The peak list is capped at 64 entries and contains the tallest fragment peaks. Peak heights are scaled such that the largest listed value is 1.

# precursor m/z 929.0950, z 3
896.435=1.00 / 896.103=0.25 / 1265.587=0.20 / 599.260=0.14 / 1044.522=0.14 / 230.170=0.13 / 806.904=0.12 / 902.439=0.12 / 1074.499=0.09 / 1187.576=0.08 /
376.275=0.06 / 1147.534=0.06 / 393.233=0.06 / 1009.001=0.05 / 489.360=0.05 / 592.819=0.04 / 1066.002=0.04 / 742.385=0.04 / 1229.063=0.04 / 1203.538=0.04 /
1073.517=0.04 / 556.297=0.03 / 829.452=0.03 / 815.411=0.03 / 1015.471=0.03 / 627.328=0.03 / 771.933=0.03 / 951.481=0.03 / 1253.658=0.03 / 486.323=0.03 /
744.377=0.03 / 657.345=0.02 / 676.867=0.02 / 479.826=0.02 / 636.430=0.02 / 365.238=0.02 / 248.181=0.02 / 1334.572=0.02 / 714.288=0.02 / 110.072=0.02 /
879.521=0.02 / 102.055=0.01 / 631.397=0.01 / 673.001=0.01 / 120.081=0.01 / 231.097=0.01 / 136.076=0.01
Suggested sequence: [TMT6plex]-YYTSASGDEMVS[Phospho]LK[TMT6plex]DYC[Carbamidomethyl]TR isolated at M+1, confident
PTMs: a TMT 6/10/11-plex tag on the N-terminus, phosphorylation on S12, a TMT 6/10/11-plex tag on K14 and carbamidomethylation on C17
Chemical formula: C111[13C]8H185N26[15N]2O42PS2
Monoisotopic mass: 2783.2589 Da
Explained intensity: 77%
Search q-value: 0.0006
Source protein: Heat shock protein HSP 90-alpha (HSP90AA1, P07900)
Location: 465-483
Taxon: Homo sapiens
Interpreted peaks: 102.055 [immonium E] | 136.076 [immonium Y] | 230.170 [whole tag] | 365.238 [a1] | 393.233 [b1] | 556.297 [b2] | 592.819 [y7 2+] | 599.260 [y4] | 627.328 [y8-H3PO4 2+] | 657.345 [b3] | 676.867 [y9-H3PO4 2+] | 714.288 [y5] | 742.385 [y10-H3PO4 2+] | 744.377 [b4] | 806.904 [y11-H3PO4 2+] | 815.411 [b5] | 896.103 [p-H3PO4 3+] | 896.435 [p-H3PO4 3+ isotope] | 902.439 [b6] | 1015.471 [y16-H3PO4 2+] | 1044.522 [b15-H3PO4 2+] | 1066.002 [y17-H3PO4 2+] | 1074.499 [b8] | 1147.534 [y18-H3PO4 2+] | 1203.538 [b9] | 1253.658 [y8-H3PO4] | 1334.572 [b10]

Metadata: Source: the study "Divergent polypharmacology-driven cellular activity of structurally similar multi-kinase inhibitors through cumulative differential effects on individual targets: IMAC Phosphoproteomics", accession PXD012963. Origin (species): Homo sapiens. Conditions of this sample: strain: NCI-H1155; material: cells; health: lung cancer cell line; dose: 1 µM; time: 3 h; extract: IMAC phosphopeptide enrichment; tmt channels: DMSO vehicle, foretinib, cabozantinib (duplicates each). Proteins were subjected to digestion with trypsin. The data come from Q Exactive.